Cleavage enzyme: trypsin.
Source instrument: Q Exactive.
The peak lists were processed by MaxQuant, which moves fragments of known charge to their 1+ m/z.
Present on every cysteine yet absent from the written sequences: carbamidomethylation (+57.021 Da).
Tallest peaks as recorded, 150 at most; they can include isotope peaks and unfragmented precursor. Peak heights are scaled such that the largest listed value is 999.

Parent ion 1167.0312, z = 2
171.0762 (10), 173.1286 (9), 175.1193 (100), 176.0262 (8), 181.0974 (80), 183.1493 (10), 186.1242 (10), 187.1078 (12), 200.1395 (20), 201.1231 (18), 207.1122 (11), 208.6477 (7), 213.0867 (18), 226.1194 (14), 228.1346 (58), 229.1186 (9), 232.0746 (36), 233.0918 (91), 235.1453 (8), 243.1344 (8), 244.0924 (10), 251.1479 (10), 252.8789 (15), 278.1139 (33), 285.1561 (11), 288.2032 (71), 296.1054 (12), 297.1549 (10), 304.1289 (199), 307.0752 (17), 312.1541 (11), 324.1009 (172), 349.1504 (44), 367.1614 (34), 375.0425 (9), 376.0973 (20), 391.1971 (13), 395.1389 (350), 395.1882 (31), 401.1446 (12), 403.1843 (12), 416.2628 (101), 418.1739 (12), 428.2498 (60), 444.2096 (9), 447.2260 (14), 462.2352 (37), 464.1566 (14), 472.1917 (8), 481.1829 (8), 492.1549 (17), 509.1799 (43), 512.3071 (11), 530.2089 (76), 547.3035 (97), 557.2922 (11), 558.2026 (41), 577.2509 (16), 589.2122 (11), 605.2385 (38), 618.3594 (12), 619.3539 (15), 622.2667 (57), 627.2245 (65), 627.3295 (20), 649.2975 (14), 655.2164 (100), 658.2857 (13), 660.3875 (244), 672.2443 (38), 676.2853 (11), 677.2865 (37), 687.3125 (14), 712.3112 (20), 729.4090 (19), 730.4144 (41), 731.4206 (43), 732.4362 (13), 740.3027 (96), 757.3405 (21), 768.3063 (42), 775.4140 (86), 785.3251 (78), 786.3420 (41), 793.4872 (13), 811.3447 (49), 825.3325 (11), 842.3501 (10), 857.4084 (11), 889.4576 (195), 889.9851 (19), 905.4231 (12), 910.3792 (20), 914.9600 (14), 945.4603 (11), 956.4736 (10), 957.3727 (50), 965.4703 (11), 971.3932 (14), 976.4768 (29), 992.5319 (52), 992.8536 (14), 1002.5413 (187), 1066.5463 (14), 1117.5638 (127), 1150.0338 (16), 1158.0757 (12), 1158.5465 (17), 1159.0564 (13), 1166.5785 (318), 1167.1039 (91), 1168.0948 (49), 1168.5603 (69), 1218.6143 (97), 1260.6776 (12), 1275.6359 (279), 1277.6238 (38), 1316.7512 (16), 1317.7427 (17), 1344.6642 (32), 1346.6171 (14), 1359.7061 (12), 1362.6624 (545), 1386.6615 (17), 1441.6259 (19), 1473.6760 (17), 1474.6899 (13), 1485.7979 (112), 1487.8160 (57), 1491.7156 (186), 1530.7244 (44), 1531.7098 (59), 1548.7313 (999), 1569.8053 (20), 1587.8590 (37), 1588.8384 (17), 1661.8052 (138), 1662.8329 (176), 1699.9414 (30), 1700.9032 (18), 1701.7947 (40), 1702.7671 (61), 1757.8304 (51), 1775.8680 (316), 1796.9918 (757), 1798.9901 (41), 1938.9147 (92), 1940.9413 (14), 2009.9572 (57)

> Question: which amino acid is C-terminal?
Arginine, i.e. R.

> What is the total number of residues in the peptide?
Length: 20 residues.

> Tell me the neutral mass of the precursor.
Taking the proton mass 1.00728 off the m/z and then multiplying by 2 gives 2332.048 Da.

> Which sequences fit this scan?
- YCAYNLGESGTDINDLMQLR [secure]

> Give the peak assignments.
175.1193 is y1, 288.2032 is y2, 416.2628 is y3, 547.3035 is y4, 660.3875 is y5, 775.4140 is y6, 889.4576 is y7, 1002.5413 is y8, 1117.5638 is y9, 1218.6143 is y10, 1275.6359 is y11, 1362.6624 is y12, 1491.7156 is y13, 1548.7313 is y14, 1661.8052 is y15, 1775.8680 is y16, 1938.9147 is y17, 2009.9572 is y18, 324.1009 is b2, 395.1389 is b3, 558.2026 is b4, 672.2443 is b5, 785.3251 is b6, 842.3501 is b7, 971.3932 is b8, 1344.6642 is y12-H2O, 1530.7244 is y14-H2O, 1531.7098 is y14-NH3, 655.2164 is b5-NH3, 768.3063 is b6-NH3, 825.3325 is b7-NH3, 296.1054 is a2, 530.2089 is a4, 200.1395 is NL-CO internal, 201.1231 is DI-CO internal, 228.1346 is NL internal, 229.1186 is DI internal, 232.0746 is CA internal, 278.1139 is YN internal, 285.1561 is NLG internal, 349.1504 is AYN internal, 391.1971 is YNL internal, 444.2096 is TDIN internal, 462.2352 is AYNL internal, 509.1799 is CAYN internal

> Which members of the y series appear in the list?
y1, y2, y3, y4, y5, y6, y7, y8, y9, y10, y11, y12, y13, y14, y15, y16, y17 and y18.